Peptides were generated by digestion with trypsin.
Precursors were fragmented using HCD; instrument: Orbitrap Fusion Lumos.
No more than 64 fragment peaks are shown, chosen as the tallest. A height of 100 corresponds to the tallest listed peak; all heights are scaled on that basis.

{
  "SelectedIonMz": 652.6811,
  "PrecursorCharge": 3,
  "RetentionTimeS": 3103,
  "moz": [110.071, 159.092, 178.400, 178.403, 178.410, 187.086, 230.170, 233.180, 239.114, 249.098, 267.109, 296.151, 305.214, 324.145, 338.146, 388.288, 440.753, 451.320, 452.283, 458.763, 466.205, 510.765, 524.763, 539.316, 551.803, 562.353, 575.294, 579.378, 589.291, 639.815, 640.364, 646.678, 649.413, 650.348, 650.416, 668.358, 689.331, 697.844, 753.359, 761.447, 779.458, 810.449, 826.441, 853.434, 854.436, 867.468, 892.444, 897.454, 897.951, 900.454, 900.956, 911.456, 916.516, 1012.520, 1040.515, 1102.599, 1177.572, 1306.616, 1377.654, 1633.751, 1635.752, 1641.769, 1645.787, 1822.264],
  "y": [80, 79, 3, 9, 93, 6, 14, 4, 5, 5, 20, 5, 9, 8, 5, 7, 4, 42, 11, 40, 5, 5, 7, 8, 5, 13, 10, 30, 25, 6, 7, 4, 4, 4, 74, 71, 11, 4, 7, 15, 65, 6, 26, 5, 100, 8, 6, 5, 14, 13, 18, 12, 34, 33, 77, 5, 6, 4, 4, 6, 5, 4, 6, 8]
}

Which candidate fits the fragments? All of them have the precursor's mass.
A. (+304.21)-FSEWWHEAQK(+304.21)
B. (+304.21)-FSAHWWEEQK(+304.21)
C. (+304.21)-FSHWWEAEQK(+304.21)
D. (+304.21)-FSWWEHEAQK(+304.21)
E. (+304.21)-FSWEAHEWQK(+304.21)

Option A, (+304.21)-FSEWWHEAQK(+304.21). Matching b and y ions: 19 for A, 7 for B, 11 for C, 16 for D and 10 for E.

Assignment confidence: very strong, 99%
Labelled peaks:
- 110.071: imm(H)
- 159.092: imm(W)
- 239.114: internal-HE-CO
- 249.098: internal-HE-H2O
- 267.109: internal-HE
- 296.151: internal-WH-CO
- 305.214: tag ion
- 324.145: internal-WH
- 338.146: internal-HEA
- 451.320: y1
- 452.283: b1
- 458.763: y5++
- 466.205: internal-HEAQ
- 539.316: b2
- 551.803: y6++
- 562.353: y2-NH3
- 579.378: y2
- 589.291: b6++
- 640.364: a3
- 646.678: precursor-H2O+++
- 650.348: b3-H2O
- 650.416: y3
- 668.358: b3
- 689.331: b8++
- 753.359: b9++
- 761.447: y4-H2O
- 779.458: y4
- 826.441: a4
- 854.436: b4
- 916.516: y5
- 1012.520: a5
- 1040.515: b5
- 1102.599: y6
- 1177.572: b6
- 1306.616: b7
- 1377.654: b8